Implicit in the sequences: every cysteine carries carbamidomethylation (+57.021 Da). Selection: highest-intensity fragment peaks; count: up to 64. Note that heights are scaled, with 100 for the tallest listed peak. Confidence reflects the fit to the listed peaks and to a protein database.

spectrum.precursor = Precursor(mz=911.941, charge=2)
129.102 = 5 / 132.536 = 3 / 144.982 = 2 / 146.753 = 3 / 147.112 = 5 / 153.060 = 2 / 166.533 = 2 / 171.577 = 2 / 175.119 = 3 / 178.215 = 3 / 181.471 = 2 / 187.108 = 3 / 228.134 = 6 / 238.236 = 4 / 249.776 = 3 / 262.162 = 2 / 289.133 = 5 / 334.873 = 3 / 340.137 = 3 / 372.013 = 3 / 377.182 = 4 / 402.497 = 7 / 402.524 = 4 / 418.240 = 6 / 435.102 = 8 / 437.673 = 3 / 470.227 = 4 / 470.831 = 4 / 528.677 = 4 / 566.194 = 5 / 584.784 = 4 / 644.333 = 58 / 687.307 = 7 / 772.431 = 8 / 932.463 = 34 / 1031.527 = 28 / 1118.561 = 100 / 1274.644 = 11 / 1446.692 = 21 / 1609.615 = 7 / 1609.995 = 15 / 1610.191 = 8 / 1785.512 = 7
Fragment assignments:
175.119 y1
187.108 internal-VS
289.133 internal-CK
377.182 b4
418.240 y4
470.227 internal-PESVG
644.333 y6
687.307 b8-H2O
772.431 y7
932.463 y8
1031.527 y9
1118.561 y10
1274.644 y12
1446.692 y14
Best match: AGFTGDGVSVCKPESVGR, 99%
PTMs: only the fixed ones; Chemical formula: C76H123N23O27S; Calculated monoisotopic mass: 1821.8679 Da; Matched intensity: 69%; Backbone bonds with an ion: 9 of 17; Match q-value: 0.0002; Neutral mass: 1821.867 Da; Stretches of unproven order: A1-T4, G5-D6, G7-V8, P13-E14, S15-G17

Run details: Sampled organism(s): Schistosoma mansoni. Experimental condition: material: esophageal fragment of adult worm; time: adult, 45 days after mouse infection. enzyme=trypsin. The experiment used Q Exactive HF as its mass spectrometer.